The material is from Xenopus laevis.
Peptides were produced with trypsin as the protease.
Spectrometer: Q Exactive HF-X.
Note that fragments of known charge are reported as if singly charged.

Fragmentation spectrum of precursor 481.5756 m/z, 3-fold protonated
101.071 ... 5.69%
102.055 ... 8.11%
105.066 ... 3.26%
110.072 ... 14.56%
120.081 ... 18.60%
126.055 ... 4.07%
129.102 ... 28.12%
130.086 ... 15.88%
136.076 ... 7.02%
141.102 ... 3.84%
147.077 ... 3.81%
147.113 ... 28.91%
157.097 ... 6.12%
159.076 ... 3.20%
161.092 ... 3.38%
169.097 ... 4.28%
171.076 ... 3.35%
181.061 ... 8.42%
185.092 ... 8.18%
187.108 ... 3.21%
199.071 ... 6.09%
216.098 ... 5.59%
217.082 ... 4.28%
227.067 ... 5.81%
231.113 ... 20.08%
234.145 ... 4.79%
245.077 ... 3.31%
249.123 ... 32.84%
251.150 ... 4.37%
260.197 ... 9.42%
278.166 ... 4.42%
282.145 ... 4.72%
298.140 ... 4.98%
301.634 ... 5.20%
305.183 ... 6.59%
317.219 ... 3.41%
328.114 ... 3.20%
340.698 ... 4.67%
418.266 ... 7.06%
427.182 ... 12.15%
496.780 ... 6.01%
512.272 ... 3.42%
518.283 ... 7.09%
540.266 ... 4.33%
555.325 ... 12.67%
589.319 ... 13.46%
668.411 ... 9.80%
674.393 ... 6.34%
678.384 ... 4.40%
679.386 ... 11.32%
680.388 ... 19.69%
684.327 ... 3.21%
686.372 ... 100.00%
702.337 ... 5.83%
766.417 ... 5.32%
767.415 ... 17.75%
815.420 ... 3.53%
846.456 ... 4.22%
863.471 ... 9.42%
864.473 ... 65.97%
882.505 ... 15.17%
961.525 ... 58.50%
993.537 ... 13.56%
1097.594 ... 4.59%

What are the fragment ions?
y(1)+ (147.113); y(2)+ (234.145); y(3)+ (305.183); y(4)+ (418.266); y(5)+ (555.325); y(5)++ (278.166); y(6)+ (668.411); y(8)+ (882.505); y(10)+ (1097.594); b(2)+ (245.077); y(1)-H2O+ (129.102); y(1)-NH3+ (130.086); y(9)-NH3+ (993.537); y(9)-H2O++ (496.780); b(2)-H2O+ (227.067); b(3)-H2O+ (328.114); a(1)+ (102.055); a(2)+ (217.082); Q immonium (101.071); H immonium (110.072)

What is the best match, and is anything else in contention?
EDTSQDVLHLASK
Reliability: confident, 99%

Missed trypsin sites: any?
The peptide contains none.

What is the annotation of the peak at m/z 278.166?
mz=278.166; ion=y(5)++; description=the last 5 residues (HLASK), charge 2+

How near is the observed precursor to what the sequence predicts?
By calculation the m/z is 481.5756, which means an error of +0.1 ppm.

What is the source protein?
Nidogen-1 (XELAEV_18026913mg, A0A974CUL4), residues 122 to 134; number of other genes with the same peptide: 1.